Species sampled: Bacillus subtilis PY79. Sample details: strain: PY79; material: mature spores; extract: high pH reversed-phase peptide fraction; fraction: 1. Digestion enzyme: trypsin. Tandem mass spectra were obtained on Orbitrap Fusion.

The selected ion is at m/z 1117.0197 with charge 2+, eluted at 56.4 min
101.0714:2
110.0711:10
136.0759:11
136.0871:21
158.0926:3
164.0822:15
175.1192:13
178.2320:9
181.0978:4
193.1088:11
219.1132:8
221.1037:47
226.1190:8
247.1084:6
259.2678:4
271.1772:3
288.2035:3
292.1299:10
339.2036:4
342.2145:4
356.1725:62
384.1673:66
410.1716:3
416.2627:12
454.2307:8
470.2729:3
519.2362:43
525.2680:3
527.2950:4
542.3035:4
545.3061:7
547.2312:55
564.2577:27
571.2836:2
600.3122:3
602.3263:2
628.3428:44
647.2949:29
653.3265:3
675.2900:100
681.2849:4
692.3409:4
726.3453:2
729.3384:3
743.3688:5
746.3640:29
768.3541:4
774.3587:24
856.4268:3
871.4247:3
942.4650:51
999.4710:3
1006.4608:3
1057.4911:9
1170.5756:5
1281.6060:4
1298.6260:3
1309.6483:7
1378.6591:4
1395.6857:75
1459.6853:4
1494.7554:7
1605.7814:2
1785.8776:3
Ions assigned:
101.0714	imm. Q
136.0759	imm. Y
158.0926	y1-NH3
175.1192	y1
271.1772	y2-NH3
288.2035	y2
339.2036	int(PQL)
416.2627	y3
454.2307	int(PQLD)
525.2680	int(PQLDA)
527.2950	y4-H2O
545.3061	y4
628.3428	y5-CH4SO
653.3265	int(PQLDAQ)
692.3409	y5
743.3688	y6-CH4SO
774.3587	b6
871.4247	y7-CH4SO
942.4650	y8-CH4SO
999.4710	b8
1006.4608	y8
1057.4911	y9-CH4SO
1170.5756	y10-CH4SO
1298.6260	b11
1395.6857	y12-CH4SO
1459.6853	y12
1494.7554	y13-CH4SO
1785.8776	y15-CH4SO
Potential peptides:
1. YGYYQVPQLDAQDM[Oxidation]EQLR, probability 85%
Molecular formula: C98H145N25O33S | Monoisotopic mass: 2232.0157 Da | Share of listed intensity explained: 34% | Bond coverage: 9 of 17 | Precursor neutral mass: 2232.025 Da